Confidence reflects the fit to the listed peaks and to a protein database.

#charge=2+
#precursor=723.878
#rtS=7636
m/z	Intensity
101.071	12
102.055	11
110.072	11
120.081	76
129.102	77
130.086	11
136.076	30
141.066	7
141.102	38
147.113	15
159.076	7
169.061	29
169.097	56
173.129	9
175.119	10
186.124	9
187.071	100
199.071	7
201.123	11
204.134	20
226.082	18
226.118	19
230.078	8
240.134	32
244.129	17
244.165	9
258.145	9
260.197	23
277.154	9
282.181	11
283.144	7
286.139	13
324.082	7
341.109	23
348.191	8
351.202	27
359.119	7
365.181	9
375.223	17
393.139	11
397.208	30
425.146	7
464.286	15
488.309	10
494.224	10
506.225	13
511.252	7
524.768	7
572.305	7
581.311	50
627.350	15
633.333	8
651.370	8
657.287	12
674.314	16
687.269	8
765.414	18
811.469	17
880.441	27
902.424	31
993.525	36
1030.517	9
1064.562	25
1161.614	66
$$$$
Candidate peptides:
* EGVPALDNYLDKL (prob. 0.99)
Elemental formula: C65H103N15O22; Matched intensity: 45%; Backbone bonds with an ion: 10 of 12; Neutral mass: 1445.741 Da; Order taken from the database: E1-G2, K12-L13
Peak annotations: 102.055 [a1]; 136.076 [imm(Y)]; 159.076 [a2]; 169.061 [b2-18]; 187.071 [b2]; 258.145 [a3]; 260.197 [y2]; 282.181 [int PAL]; 286.139 [b3]; 365.181 [b4-18]; 375.223 [y3]; 393.139 [int DNY]; 397.208 [int PALD]; 488.309 [y4]; 506.225 [int LDNY]; 511.252 [int PALDN]; 572.305 [y10-18^2]; 581.311 [y10^2]; 651.370 [y5]; 674.314 [int PALDNY]; 765.414 [y6]; 880.441 [y7]; 993.525 [y8]; 1064.562 [y9]; 1161.614 [y10]

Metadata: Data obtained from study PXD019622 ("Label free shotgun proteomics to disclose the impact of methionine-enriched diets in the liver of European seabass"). organism=Dicentrarchus labrax. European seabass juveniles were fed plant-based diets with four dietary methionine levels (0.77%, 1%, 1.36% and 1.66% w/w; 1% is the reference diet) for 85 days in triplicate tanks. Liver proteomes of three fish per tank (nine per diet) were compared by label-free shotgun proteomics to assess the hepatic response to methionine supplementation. Digestion: trypsin. Measured on Q Exactive.